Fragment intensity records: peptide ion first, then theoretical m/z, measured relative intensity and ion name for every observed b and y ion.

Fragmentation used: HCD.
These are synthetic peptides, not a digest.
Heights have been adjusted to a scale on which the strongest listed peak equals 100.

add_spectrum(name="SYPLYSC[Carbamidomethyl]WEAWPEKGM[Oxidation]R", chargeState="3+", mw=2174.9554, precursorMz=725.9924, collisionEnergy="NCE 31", peaks=[(175.1190, 32, "y1"), (251.1026, 26, "b2"), (348.1554, 12, "b3"), (367.1867, 29, "y6++"), (379.1758, 10, "y3"), (461.2395, 10, "b4"), (507.2708, 12, "y4"), (560.2662, 4, "y9++"), (636.3134, 12, "y5"), (653.3058, 7, "y10++"), (733.3661, 100, "y6"), (776.8372, 31, "y12++"), (858.3689, 55, "y13++"), (914.9109, 24, "y14++"), (919.4454, 23, "y7"), (963.4373, 29, "y15++"), (990.4825, 21, "y8"), (1119.5251, 13, "y9"), (1305.6045, 10, "y10")])

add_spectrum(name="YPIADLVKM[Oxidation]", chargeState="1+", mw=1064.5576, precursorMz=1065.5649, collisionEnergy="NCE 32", peaks=[(166.0532, 10, "y1"), (261.1234, 20, "b2"), (294.1482, 57, "y2"), (374.2074, 23, "b3"), (393.2166, 21, "y3"), (445.2445, 21, "b4"), (506.3007, 12, "y4"), (560.2715, 79, "b5"), (621.3276, 13, "y5"), (673.3555, 100, "b6"), (692.3647, 12, "y6"), (772.4240, 75, "b7"), (900.5189, 28, "b8"), (902.5016, 8, "y8")])

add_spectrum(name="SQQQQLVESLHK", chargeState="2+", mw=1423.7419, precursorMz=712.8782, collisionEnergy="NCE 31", peaks=[(147.1128, 10, "y1"), (216.0979, 62, "b2"), (284.1717, 50, "y2"), (344.1565, 25, "b3"), (397.2558, 8, "y3"), (472.2150, 13, "b4"), (484.2878, 39, "y4"), (600.2736, 10, "b5"), (605.3329, 6, "y10++"), (613.3304, 51, "y5"), (712.3988, 100, "y6"), (812.4261, 4, "b7"), (825.4828, 46, "y7"), (953.5414, 36, "y8"), (1081.6000, 33, "y9"), (1209.6586, 28, "y10")])

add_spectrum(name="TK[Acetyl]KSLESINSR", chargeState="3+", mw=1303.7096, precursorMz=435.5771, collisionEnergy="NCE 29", peaks=[(175.1190, 9, "y1"), (245.1426, 4, "y4++"), (262.1510, 15, "y2"), (272.1605, 22, "b2"), (288.6586, 2, "y5++"), (365.2107, 2, "b6++"), (376.1939, 100, "y3"), (400.2554, 2, "b3"), (408.7267, 9, "b7++"), (487.2875, 9, "b4"), (489.2780, 30, "y4"), (517.2855, 20, "y9++"), (576.3100, 93, "y5"), (600.3715, 6, "b5"), (602.3383, 7, "y10++"), (705.3526, 24, "y6"), (729.4141, 5, "b6"), (816.4462, 7, "b7"), (818.4366, 2, "y7"), (905.4687, 13, "y8")])

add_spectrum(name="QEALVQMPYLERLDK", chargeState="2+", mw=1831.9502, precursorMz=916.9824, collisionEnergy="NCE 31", peaks=[(147.1128, 4, "y1"), (258.1085, 24, "b2"), (262.1397, 3, "y2"), (329.1456, 45, "b3"), (442.2296, 28, "b4"), (517.2875, 1, "y8++"), (531.3250, 10, "y4"), (541.2980, 11, "b5"), (646.8370, 1, "y10++"), (660.3675, 6, "y5"), (669.3566, 7, "b6"), (696.3712, 5, "y11++"), (752.9133, 4, "y12++"), (773.4516, 5, "y6"), (788.4318, 10, "y13++"), (800.3971, 4, "b7"), (843.9296, 6, "b14++"), (852.9531, 3, "y14++"), (936.5149, 4, "y7"), (1033.5676, 100, "y8"), (1164.6082, 48, "y9"), (1292.6667, 51, "y10"), (1391.7351, 27, "y11"), (1504.8192, 9, "y12"), (1575.8563, 8, "y13")])

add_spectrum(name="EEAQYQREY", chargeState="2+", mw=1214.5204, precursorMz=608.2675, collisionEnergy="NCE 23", peaks=[(182.0812, 12, "y1"), (259.0925, 29, "b2"), (311.1237, 6, "y2"), (330.1296, 8, "b3"), (443.7063, 9, "y6++"), (453.2092, 2, "b7++"), (458.1881, 10, "b4"), (467.2249, 49, "y3"), (479.2249, 23, "y7++"), (517.7305, 10, "b8++"), (543.7462, 3, "y8++"), (595.2834, 58, "y4"), (621.2515, 7, "b5"), (749.3101, 4, "b6"), (758.3468, 100, "y5"), (886.4053, 27, "y6"), (905.4112, 7, "b7"), (957.4424, 45, "y7"), (1034.4537, 5, "b8")])

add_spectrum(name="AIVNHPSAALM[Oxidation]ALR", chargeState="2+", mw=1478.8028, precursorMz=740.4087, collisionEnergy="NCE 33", peaks=[(175.1190, 12, "y1"), (185.1284, 27, "b2"), (284.1969, 11, "b3"), (359.2401, 3, "y3"), (398.2398, 9, "b4"), (473.2629, 8, "y9++"), (506.2755, 1, "y4"), (535.2987, 36, "b5"), (541.7924, 13, "y10++"), (598.8138, 11, "y11++"), (619.3596, 3, "y5"), (632.3515, 1, "b6"), (648.3481, 9, "y12++"), (690.3967, 4, "y6"), (704.8901, 1, "y13++"), (761.4338, 4, "y7"), (790.4206, 1, "b8"), (848.4658, 11, "y8"), (861.4577, 3, "b9"), (945.5186, 100, "y9"), (974.5418, 3, "b10"), (1082.5775, 9, "y10"), (1192.6143, 1, "b12"), (1196.6205, 7, "y11")])

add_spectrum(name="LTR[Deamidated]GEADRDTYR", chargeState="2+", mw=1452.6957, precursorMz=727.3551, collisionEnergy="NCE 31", peaks=[(175.1190, 46, "y1"), (215.1390, 13, "b2"), (338.1823, 8, "y2"), (372.2242, 1, "b3"), (413.1961, 2, "y6++"), (439.2299, 100, "y3"), (448.7147, 20, "y7++"), (541.7467, 83, "y9++"), (554.2569, 14, "y4"), (620.2892, 6, "y10++"), (670.8131, 6, "y11++"), (710.3580, 59, "y5"), (744.3522, 9, "b7"), (896.4221, 2, "y7"), (1015.4803, 43, "b9"), (1082.4861, 7, "y9"), (1279.5913, 9, "b11")])

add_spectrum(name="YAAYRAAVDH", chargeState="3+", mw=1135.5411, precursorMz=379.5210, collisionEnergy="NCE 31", peaks=[(156.0768, 100, "y1"), (235.1077, 10, "b2"), (271.1037, 25, "y2"), (334.6774, 2, "y6++"), (370.1721, 4, "y3"), (416.2090, 8, "y7++"), (441.2092, 2, "y4"), (451.7276, 37, "y8++"), (487.2462, 45, "y9++"), (512.2463, 4, "y5"), (668.3475, 2, "y6"), (831.4108, 2, "y7")])

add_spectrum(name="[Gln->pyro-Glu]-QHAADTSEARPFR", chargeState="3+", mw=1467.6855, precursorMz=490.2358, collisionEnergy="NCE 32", peaks=[(175.1190, 5, "y1"), (249.0982, 64, "b2"), (320.1353, 23, "b3"), (323.6928, 24, "y5++"), (391.1725, 5, "b4"), (419.2401, 9, "y3"), (431.7301, 3, "y7++"), (482.2540, 41, "y8++"), (506.1994, 7, "b5"), (539.7675, 28, "y9++"), (575.2860, 58, "y10++"), (610.8046, 100, "y11++")])

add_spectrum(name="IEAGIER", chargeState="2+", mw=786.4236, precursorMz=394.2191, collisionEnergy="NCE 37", peaks=[(175.1190, 76, "y1"), (243.1339, 26, "b2"), (304.1616, 13, "y2"), (371.1925, 6, "b4"), (417.2456, 8, "y3"), (474.2671, 24, "y4"), (545.3042, 100, "y5"), (674.3468, 59, "y6")])

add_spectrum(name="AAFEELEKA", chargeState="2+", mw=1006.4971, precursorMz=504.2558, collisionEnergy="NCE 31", peaks=[(143.0815, 70, "b2"), (218.1499, 75, "y2"), (290.1499, 26, "b3"), (347.1925, 28, "y3"), (460.2766, 41, "y4"), (589.3192, 83, "y5"), (718.3618, 86, "y6"), (865.4302, 100, "y7"), (936.4673, 24, "y8")])

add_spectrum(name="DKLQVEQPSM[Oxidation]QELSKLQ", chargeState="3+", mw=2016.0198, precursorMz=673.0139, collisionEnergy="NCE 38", peaks=[(147.0764, 100, "y1"), (244.1292, 41, "b2"), (260.1605, 58, "y2"), (357.2133, 28, "b3"), (388.2554, 45, "y3"), (423.2400, 3, "y7++"), (475.2875, 61, "y4"), (485.2718, 33, "b4"), (513.2667, 3, "b9++"), (584.3402, 34, "b5"), (588.3715, 40, "y5"), (588.8001, 8, "y10++"), (713.3828, 27, "b6"), (717.4141, 17, "y6"), (841.4414, 32, "b7"), (845.4727, 9, "y7"), (992.5081, 5, "y8"), (1025.5262, 6, "b9")])

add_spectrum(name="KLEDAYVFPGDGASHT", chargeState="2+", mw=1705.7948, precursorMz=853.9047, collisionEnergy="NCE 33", peaks=[(120.0655, 2, "y1"), (242.1863, 10, "b2"), (257.1244, 29, "y2"), (344.1565, 19, "y3"), (371.2289, 16, "b3"), (415.1936, 4, "y4"), (472.2150, 27, "y5"), (486.2558, 14, "b4"), (557.2930, 11, "b5"), (587.2420, 13, "y6"), (644.2634, 13, "y7"), (720.3563, 17, "b6"), (741.3162, 100, "y8"), (819.4247, 19, "b7"), (888.3846, 36, "y9"), (966.4931, 21, "b8"), (987.4531, 12, "y10"), (1120.5674, 2, "b10"), (1150.5164, 9, "y11"), (1221.5535, 4, "y12"), (1336.5804, 3, "y13")])